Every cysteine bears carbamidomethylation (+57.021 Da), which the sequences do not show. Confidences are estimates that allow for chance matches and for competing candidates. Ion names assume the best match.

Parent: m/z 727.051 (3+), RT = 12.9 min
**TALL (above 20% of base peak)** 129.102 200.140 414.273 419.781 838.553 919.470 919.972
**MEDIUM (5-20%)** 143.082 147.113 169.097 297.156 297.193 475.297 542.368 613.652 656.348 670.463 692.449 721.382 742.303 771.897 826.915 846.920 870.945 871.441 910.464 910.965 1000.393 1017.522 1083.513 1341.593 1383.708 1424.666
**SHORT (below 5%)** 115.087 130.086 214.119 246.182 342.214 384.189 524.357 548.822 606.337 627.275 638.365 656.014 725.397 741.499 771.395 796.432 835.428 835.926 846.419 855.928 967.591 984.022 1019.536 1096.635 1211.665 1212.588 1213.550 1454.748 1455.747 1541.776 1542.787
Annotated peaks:
115.09 → a2
129.10 → y1-18
130.09 → y1-17
143.08 → b2
147.11 → y1
169.10 → int PA
200.14 → int AK
214.12 → b3
246.18 → y2
297.16 → int PAQ
297.19 → int AKP
342.21 → b4
384.19 → int PAQS
414.27 → y4
419.78 → y8^2+
475.30 → y9-18^2+
542.37 → y5
548.82 → y10^2+
606.34 → y11^2+
638.37 → b7
656.01 → y19^3+
670.46 → y6
721.38 → parent-17^3+
725.40 → b8
741.50 → y7
771.40 → y15^2+
771.90 → y15^2+ isotope
796.43 → b9
826.92 → y16-17^2+
835.43 → y16^2+
835.93 → y16^2+ isotope
838.55 → y8
870.95 → y17^2+
871.44 → y17^2+ isotope
910.46 → y18-18^2+
910.97 → y18-17^2+
919.47 → y18^2+
919.97 → y18^2+ isotope
967.59 → y9
1083.51 → b12
1096.64 → y10
1211.67 → y11
1341.59 → b14
1383.71 → y13
1454.75 → y14
1455.75 → y14 isotope
1541.78 → y15
1542.79 → y15 isotope
Peptide matches:
1. AAAKPAQSAGDDEEPAKKPAVK | 0.99
Modifications: none | Chemical formula: C93H155N27O33 | Theoretical neutral mass: 2178.1281 Da | Source protein: Elongation factor 1-gamma, putative (TGME49_300140, A0A125YG45) | Neutral mass: 2178.131 Da | Order not shown by the fragments: G10-D11, P19-A20

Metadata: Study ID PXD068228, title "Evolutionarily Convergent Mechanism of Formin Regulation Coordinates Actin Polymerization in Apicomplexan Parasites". Origin (species): Toxoplasma gondii ME49. Sample details: strain: ME49; extract: in-gel tryptic digest. Digestion enzyme: trypsin. Acquisition instrument: Orbitrap Eclipse.